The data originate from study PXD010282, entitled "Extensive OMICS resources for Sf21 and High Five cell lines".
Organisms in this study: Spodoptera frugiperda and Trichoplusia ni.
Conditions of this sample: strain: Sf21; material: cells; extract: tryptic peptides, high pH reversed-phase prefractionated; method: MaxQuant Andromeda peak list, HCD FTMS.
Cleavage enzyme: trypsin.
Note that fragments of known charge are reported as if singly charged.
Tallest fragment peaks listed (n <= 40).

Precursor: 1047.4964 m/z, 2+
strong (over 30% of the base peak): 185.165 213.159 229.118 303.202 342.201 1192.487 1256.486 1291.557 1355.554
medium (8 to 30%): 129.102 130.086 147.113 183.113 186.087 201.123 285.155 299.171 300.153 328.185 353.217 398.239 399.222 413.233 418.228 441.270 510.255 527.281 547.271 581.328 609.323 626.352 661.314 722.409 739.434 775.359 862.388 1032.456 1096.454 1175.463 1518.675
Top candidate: LVEVANLVC[Carbamidomethyl]SM[Oxidation]SNNEDGVK
Reliability: confident, 99%
Modifications: carbamidomethylation on C9 and oxidation on M11 | Molecular formula: C85H144N24O33S2 | Matched intensity: 90% | Backbone bonds with an ion: 14 of 18 | Neutral mass: 2092.978 Da | Stretches of unproven order: L1-V2, A5-N6, S10-M11, G17-V18
Labelled peaks:
mz,ion
129.102,y1-H2O
130.086,y1-NH3
147.113,y1
185.165,a2
186.087,internal-AN
201.123,internal-VE-CO
213.159,b2
229.118,internal-VE
285.155,internal-VAN
299.171,internal-ANL
300.153,internal-EVA
303.202,y3
328.185,internal-VEV
342.201,b3
398.239,internal-VANL
399.222,internal-VEVA
418.228,y4
441.270,b4
547.271,y5
609.323,b6-NH3
626.352,b6
661.314,y6
722.409,b7-NH3
739.434,b7
775.359,y7
862.388,y8
1032.456,y10-CH4SO
1096.454,y10
1192.487,y11-CH4SO
1256.486,y11
1291.557,y12-CH4SO
1355.554,y12
1518.675,y14-CH4SO